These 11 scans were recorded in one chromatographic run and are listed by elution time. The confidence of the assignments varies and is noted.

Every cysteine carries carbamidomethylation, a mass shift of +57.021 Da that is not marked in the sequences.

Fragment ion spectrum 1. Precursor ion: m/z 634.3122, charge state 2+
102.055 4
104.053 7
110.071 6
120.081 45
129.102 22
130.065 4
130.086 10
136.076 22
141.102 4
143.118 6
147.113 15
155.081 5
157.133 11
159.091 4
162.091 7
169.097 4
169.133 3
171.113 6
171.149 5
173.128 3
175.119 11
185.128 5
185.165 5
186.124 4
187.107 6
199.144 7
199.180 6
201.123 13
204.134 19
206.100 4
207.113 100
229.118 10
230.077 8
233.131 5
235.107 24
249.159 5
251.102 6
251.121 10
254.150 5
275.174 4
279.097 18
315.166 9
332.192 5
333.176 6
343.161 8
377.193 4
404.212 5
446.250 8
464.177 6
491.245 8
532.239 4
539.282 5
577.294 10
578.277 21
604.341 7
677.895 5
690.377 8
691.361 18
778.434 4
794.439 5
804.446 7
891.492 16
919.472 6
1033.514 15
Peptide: AVDGVSFSVDSGK, probability 15% or IDVDFAVEACK isolated at M+1, probability 15%
Annotation, assuming the first:
* 147.11 = y1
* 204.13 = y2
* 171.11 = b2
* 343.16 = b4
* 129.10 = y1-H2O
* 130.09 = y1-NH3
* 186.12 = y2-H2O
* 187.11 = y2-NH3
* 143.12 = a2
* 315.17 = a4
* 120.08 = imm. F

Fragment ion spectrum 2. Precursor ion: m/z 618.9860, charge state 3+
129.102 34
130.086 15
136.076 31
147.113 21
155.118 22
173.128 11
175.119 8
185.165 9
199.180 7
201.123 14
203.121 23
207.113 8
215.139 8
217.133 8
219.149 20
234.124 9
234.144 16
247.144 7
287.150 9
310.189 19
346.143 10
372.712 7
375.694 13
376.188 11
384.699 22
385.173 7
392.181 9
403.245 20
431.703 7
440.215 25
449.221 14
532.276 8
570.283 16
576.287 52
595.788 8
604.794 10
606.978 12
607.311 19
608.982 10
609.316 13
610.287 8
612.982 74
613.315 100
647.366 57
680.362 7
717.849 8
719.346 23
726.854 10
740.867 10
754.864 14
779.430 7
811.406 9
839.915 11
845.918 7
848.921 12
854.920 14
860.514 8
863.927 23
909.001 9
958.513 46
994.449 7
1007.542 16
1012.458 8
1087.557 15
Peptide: no peptide assigned

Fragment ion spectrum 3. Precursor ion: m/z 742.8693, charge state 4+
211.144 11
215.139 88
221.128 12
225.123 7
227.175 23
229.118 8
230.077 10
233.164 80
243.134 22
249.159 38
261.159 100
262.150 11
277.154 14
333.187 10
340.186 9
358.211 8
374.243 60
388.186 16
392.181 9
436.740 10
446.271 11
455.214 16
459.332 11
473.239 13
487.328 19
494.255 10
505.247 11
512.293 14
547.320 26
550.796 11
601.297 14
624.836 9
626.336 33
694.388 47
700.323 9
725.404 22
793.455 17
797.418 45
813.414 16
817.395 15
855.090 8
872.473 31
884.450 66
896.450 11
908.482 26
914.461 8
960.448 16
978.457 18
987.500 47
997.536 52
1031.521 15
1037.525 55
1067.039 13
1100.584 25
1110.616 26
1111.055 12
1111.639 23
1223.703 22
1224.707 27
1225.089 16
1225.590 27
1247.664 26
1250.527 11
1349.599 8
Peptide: EIYLDNSATTRPYDEVIDFVNHISR isolated at M+1, probability 90%
Elemental formula: C131H199N35O44
Share of listed intensity explained: 29%
Annotation:
* 262.15 = y2
* 512.29 = y4
* 626.34 = y5
* 725.40 = y6
* 872.47 = y7
* 436.74 = y7^2+
* 987.50 = y8
* 494.26 = y8^2+
* 1100.58 = y9
* 550.80 = y9^2+
* 1031.52 = y17^2+
* 1067.04 = y18^2+
* 1225.09 = y21^2+
* 243.13 = b2
* 358.21 = y3-NH3
* 225.12 = b2-H2O
* 388.19 = b3-H2O
* 215.14 = a2
* 392.18 = internal-YLD
* 1225.59 = y21^2+ isotope

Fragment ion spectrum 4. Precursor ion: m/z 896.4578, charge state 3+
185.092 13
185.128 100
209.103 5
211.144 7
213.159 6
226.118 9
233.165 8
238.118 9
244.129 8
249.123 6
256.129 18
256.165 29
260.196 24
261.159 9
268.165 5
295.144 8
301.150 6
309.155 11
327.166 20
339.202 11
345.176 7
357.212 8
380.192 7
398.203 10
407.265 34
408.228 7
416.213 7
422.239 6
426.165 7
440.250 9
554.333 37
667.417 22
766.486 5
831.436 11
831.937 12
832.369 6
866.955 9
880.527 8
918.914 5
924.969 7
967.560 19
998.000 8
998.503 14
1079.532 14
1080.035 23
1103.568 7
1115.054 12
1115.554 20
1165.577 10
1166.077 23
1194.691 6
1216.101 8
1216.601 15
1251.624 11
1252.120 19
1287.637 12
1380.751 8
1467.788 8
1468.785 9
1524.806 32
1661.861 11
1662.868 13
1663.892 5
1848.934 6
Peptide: IAATTAYFDAHGSGENLSNVLFFLK isolated at M+1, probability 99%
Elemental formula: C124H184N30O37
Share of listed intensity explained: 80%
Annotation:
* 260.20 = y2
* 407.27 = y3
* 554.33 = y4
* 667.42 = y5
* 766.49 = y6
* 880.53 = y7
* 967.56 = y8
* 1194.69 = y10
* 1380.75 = y12
* 1467.79 = y13
* 1524.81 = y14
* 1661.86 = y15
* 831.44 = y15^2+
* 866.96 = y16^2+
* 998.00 = y18^2+
* 1079.53 = y19^2+
* 1115.05 = y20^2+
* 1165.58 = y21^2+
* 1216.10 = y22^2+
* 1251.62 = y23^2+
* 185.13 = b2
* 256.17 = b3
* 357.21 = b4
* 339.20 = b4-H2O
* 440.25 = b5-H2O
* 209.10 = internal-AH
* 213.16 = internal-VL
* 226.12 = internal-AAT-H2O
* 233.17 = internal-LF-CO
* 244.13 = internal-AAT
* 261.16 = internal-LF
* 295.14 = internal-FF
* 301.15 = internal-SNV
* 345.18 = internal-AATT
* 408.23 = internal-LFF
* 426.17 = internal-YFD
* 831.94 = y15^2+ isotope
* 998.50 = y18^2+ isotope
* 1080.04 = y19^2+ isotope
* 1115.55 = y20^2+ isotope
* 1166.08 = y21^2+ isotope
* 1216.60 = y22^2+ isotope
* 1252.12 = y23^2+ isotope
* 1468.79 = y13 isotope
* 1662.87 = y15 isotope

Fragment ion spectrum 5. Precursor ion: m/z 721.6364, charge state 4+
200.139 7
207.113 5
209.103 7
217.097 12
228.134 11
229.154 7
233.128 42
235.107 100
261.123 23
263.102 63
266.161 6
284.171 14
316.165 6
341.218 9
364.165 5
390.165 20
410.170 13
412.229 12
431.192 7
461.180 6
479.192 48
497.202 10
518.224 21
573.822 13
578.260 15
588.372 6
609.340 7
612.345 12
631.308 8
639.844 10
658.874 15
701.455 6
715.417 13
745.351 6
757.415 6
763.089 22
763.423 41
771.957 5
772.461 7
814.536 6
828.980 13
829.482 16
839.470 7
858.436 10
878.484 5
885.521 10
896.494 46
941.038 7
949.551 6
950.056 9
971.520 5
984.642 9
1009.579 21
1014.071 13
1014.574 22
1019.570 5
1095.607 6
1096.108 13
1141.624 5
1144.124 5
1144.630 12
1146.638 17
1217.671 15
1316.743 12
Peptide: DFFSVPYEQLNLIVAHLGGGISIGAHK isolated at M+1, probability 99%
Elemental formula: C134H204N34O37
Share of listed intensity explained: 88%
Annotation:
* 284.17 = y2
* 412.23 = y4
* 612.35 = y6
* 839.47 = y9
* 896.49 = y10
* 1009.58 = y11
* 1146.64 = y12
* 573.82 = y12^2+
* 1217.67 = y13
* 609.34 = y13^2+
* 1316.74 = y14
* 658.87 = y14^2+
* 715.42 = y15^2+
* 771.96 = y16^2+
* 828.98 = y17^2+
* 885.52 = y18^2+
* 949.55 = y19^2+
* 1014.07 = y20^2+
* 1095.61 = y21^2+
* 1144.12 = y22^2+
* 763.09 = y22^3+
* 263.10 = b2
* 410.17 = b3
* 497.20 = b4
* 266.16 = y2-H2O
* 878.48 = y10-H2O
* 941.04 = y19-NH3^2+
* 479.19 = b4-H2O
* 578.26 = b5-H2O
* 235.11 = a2
* 200.14 = internal-LN-CO
* 209.10 = internal-AH
* 228.13 = internal-LN
* 233.13 = internal-PY-CO
* 261.12 = internal-PY
* 341.22 = internal-LNL
* 390.17 = internal-PYE
* 518.22 = internal-PYEQ
* 631.31 = internal-PYEQL
* 745.35 = internal-PYEQLN
* 763.42 = y22^3+ isotope
* 772.46 = y16^2+ isotope
* 829.48 = y17^2+ isotope
* 950.06 = y19^2+ isotope
* 1014.57 = y20^2+ isotope
* 1096.11 = y21^2+ isotope
* 1144.63 = y22^2+ isotope

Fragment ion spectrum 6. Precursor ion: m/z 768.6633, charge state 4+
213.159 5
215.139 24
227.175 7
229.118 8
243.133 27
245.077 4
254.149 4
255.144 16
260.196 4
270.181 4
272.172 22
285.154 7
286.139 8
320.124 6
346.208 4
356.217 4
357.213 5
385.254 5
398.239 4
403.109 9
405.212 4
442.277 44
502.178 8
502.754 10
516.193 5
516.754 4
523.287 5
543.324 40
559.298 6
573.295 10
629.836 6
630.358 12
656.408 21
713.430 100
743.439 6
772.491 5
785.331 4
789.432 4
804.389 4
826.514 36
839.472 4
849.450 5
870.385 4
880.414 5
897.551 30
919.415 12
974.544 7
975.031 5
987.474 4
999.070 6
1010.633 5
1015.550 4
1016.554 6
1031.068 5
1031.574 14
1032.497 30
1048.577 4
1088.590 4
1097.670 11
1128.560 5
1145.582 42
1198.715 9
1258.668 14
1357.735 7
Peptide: FGDLENKDILIVGDDDLTSLALGITGLPR isolated at M+1, probability 99%
Elemental formula: C136H224N34O46
Share of listed intensity explained: 77%
Annotation:
* 272.17 = y2
* 385.25 = y3
* 442.28 = y4
* 543.32 = y5
* 656.41 = y6
* 713.43 = y7
* 826.51 = y8
* 897.55 = y9
* 1010.63 = y10
* 1097.67 = y11
* 1198.72 = y12
* 320.12 = b3
* 804.39 = b7
* 919.42 = b8
* 1032.50 = b9
* 516.75 = b9^2+
* 1145.58 = b10
* 573.30 = b10^2+
* 1258.67 = b11
* 629.84 = b11^2+
* 1357.74 = b12
* 880.41 = b16^2+
* 255.14 = y2-NH3
* 1128.56 = b10-NH3
* 213.16 = internal-IV
* 215.14 = internal-LT
* 227.18 = internal-IL
* 229.12 = internal-DL
* 243.13 = internal-LE
* 270.18 = internal-IVG
* 286.14 = internal-GDL
* 357.21 = internal-KDI
* 403.11 = internal-GDDD

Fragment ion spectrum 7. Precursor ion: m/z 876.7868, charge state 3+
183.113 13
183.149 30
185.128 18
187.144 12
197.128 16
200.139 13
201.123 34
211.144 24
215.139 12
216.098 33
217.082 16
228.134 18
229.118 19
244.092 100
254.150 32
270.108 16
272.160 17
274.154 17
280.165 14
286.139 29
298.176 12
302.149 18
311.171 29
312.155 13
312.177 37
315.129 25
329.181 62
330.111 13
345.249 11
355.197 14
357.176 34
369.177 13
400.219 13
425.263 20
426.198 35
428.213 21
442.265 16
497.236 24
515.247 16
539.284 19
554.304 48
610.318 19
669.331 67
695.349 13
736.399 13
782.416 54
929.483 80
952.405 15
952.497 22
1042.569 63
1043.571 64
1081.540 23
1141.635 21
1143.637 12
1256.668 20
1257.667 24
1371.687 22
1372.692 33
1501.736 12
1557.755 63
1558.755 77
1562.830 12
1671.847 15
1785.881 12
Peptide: DTMEFSQIIPISALEYESVEVVK isolated at M+1, probability 80%
Annotation:
* 345.25 = y3
* 952.50 = y8
* 1081.54 = y9
* 1562.83 = y14
* 217.08 = b2
* 952.41 = b8
* 330.11 = b3-H2O

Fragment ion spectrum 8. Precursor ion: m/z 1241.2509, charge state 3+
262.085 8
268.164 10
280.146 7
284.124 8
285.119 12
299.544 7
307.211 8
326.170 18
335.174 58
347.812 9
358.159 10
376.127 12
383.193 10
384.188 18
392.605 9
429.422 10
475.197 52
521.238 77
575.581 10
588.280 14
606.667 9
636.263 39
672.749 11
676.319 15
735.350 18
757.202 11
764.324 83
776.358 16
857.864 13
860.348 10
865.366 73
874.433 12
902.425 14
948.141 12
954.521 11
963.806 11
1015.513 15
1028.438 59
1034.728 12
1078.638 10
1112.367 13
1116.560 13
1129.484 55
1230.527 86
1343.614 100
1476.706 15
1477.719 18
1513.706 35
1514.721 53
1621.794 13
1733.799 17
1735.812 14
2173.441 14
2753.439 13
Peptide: NTCVLFGDGSGAALLGPVEEGYGIITTYTGADGEMGK isolated at M+1, probability 90%
Elemental formula: C161H250N40O57S2
Share of listed intensity explained: 72%
Annotation:
* 335.17 = y3
* 521.24 = y5
* 636.26 = y6
* 764.32 = y8
* 865.37 = y9
* 1028.44 = y10
* 1129.48 = y11
* 1230.53 = y12
* 1343.61 = y13
* 1513.71 = y15
* 1733.80 = y17
* 376.13 = b3
* 475.20 = b4
* 588.28 = b5
* 735.35 = b6
* 1476.71 = b15
* 262.09 = internal-TC
* 268.16 = internal-LGP
* 326.17 = internal-PVE
* 358.16 = internal-VEE
* 383.19 = internal-GPVE
* 1477.72 = b15 isotope
* 1514.72 = y15 isotope

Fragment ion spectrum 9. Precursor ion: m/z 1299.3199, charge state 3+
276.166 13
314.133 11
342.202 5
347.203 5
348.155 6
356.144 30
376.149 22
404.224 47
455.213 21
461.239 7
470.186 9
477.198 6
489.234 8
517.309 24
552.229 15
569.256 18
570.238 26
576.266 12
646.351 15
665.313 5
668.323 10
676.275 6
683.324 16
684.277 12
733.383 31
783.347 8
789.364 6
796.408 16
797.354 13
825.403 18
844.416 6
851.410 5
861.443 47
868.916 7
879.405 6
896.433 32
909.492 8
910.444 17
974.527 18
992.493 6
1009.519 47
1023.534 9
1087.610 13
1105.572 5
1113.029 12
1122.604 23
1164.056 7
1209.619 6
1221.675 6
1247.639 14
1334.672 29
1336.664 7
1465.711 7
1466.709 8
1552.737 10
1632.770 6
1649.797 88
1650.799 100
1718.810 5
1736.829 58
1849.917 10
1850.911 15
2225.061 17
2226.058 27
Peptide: VNPEEVDLIIVTTETP(ox)DYLSPSMSCLIQSEIGATR isolated at M+2, probability 90%
Elemental formula: C167H273N41O61S2
Share of listed intensity explained: 79%
Annotation:
* 276.17 = y2
* 347.20 = y3
* 404.22 = y4
* 517.31 = y5
* 646.35 = y6
* 733.38 = y7
* 861.44 = y8
* 974.53 = y9
* 1087.61 = y10
* 1247.64 = y11
* 1334.67 = y12
* 1465.71 = y13
* 1552.74 = y14
* 1649.80 = y15
* 825.40 = y15^2+
* 1736.83 = y16
* 868.92 = y16^2+
* 1849.92 = y17
* 569.26 = b5
* 668.32 = b6
* 783.35 = b7
* 896.43 = b8
* 1009.52 = b9
* 1122.60 = b10
* 1221.68 = b11
* 844.42 = y8-NH3
* 1632.77 = y15-NH3
* 1718.81 = y16-H2O
* 552.23 = b5-NH3
* 879.41 = b8-NH3
* 992.49 = b9-NH3
* 1105.57 = b10-NH3
* 342.20 = internal-DLI
* 356.14 = internal-PEE
* 455.21 = internal-PEEV
* 461.24 = internal-YLSP
* 470.19 = internal-NPEE
* 570.24 = internal-PEEVD
* 676.28 = internal-PSMSCL
* 683.32 = internal-PEEVDL
* 1466.71 = y13 isotope
* 1650.80 = y15 isotope
* 1850.91 = y17 isotope

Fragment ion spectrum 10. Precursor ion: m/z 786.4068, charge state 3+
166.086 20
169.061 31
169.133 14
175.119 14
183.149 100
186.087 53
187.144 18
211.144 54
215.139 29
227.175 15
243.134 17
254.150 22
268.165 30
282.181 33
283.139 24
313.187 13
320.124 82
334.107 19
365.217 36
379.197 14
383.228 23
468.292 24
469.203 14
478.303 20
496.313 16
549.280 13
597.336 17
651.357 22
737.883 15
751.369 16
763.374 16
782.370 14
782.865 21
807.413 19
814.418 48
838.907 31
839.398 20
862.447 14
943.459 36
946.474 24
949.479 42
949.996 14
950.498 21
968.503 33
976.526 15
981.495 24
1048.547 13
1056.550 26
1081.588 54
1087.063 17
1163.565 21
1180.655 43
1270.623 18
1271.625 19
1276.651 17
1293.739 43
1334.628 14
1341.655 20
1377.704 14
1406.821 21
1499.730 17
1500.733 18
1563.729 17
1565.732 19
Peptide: N(deam)GFVM(ox)GEGAAILVLEELEHALK, probability 85%
Elemental formula: C105H169N25O34S
Share of listed intensity explained: 24%
Annotation:
* 468.29 = y4
* 597.34 = y5
* 968.50 = y8
* 1081.59 = y9
* 1180.66 = y10
* 1293.74 = y11
* 1406.82 = y12
* 320.12 = b3
* 950.50 = y8-H2O
* 1500.73 = b15-H2O
* 313.19 = internal-GAAI
* 334.11 = internal-M(ox)GE

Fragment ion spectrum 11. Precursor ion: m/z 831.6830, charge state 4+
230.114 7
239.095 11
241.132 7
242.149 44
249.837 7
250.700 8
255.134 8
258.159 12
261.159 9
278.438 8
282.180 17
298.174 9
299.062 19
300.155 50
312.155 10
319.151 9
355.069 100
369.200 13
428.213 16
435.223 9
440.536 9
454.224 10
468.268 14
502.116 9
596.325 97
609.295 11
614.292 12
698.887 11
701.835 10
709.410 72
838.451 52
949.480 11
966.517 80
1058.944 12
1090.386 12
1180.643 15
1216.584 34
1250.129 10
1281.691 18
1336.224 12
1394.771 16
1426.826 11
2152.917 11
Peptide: DALQWVLN(deam)TLTSHEYGVITTLQEIGAVGHR isolated at M+1, probability 75% or DALQWVLNTLTSHEYGVITTLQEIGAVGHR isolated at M+2, probability 15%
Annotation, assuming the first:
* 369.20 = y3
* 468.27 = y4
* 596.33 = y6
* 709.41 = y7
* 838.45 = y8
* 966.52 = y9
* 1180.64 = y11
* 1281.69 = y12
* 1394.77 = y13
* 300.16 = b3
* 428.21 = b4
* 614.29 = b5
* 949.48 = y9-NH3
* 242.15 = internal-LQ

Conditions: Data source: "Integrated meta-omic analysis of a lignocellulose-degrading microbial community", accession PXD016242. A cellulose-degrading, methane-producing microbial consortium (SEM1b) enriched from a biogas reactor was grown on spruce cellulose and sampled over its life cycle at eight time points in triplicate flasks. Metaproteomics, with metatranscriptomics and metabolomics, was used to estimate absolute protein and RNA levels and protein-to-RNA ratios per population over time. Sample details: organism: SEM1b microbial consortium (Ruminiclostridium thermocellum, Coprothermobacter proteolyticus, Methanothermobacter thermautotrophicus and others); material: cells from culture; medium: spruce cellulose medium; time: 13 h. Digestion: trypsin. The peptide ions were fragmented by HCD; the mass spectrometer was Q Exactive.